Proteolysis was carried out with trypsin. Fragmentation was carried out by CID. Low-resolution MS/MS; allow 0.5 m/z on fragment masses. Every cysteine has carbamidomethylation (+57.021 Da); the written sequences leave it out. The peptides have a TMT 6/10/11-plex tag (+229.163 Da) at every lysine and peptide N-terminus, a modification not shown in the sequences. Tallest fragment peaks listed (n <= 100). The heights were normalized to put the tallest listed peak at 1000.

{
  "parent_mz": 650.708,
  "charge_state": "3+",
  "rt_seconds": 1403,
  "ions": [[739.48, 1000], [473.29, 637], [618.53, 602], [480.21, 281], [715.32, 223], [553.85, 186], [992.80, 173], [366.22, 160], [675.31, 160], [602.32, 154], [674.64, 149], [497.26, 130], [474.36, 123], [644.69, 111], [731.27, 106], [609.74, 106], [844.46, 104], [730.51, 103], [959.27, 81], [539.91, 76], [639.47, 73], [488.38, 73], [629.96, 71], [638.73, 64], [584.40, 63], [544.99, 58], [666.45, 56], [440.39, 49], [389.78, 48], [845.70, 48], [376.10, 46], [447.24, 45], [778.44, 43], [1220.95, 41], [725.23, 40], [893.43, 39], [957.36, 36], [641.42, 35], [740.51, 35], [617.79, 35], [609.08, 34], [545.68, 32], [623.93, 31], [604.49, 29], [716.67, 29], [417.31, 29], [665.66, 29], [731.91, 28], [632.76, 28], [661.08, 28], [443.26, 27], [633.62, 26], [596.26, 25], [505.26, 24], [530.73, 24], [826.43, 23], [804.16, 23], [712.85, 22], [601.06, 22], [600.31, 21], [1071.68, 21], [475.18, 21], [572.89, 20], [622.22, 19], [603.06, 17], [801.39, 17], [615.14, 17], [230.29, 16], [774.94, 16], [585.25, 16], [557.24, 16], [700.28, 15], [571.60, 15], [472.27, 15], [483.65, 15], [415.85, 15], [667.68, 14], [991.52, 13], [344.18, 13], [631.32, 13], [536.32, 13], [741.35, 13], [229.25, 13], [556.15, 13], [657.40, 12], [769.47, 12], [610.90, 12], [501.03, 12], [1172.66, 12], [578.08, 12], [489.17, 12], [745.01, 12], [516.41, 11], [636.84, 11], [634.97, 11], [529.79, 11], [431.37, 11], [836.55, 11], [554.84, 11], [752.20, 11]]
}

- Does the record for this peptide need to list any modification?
  Negative.

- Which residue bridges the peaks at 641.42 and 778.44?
  The observed gap, 137.02, agrees with the residue mass of histidine (H), 137.06.

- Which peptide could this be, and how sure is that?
  NVPTHTNLELEPK
Confidence in the match: almost certain, 99%

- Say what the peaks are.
  739.48 b11 2+, 473.29 y2, 618.53 b9 2+, 715.32 y4, 553.85 b8 2+, 675.31 b10 2+, 602.32 y3, 497.26 b7 2+, 474.36 y2 isotope, 644.69 p-H2O 3+, 609.74 b9-NH3 2+ or b9-H2O 2+, 844.46 y5, 730.51 b11-H2O 2+, 584.40 y3-H2O, 440.39 b6 2+, 389.78 b5 2+, 778.44 b5, 641.42 b4, 443.26 b2, 826.43 y5-H2O, 1071.68 y7, 585.25 y3-H2O isotope, 1172.66 y8

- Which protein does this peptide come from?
  Monocarboxylate transporter 7 (SLC16A6, O15403), residues 250 to 262.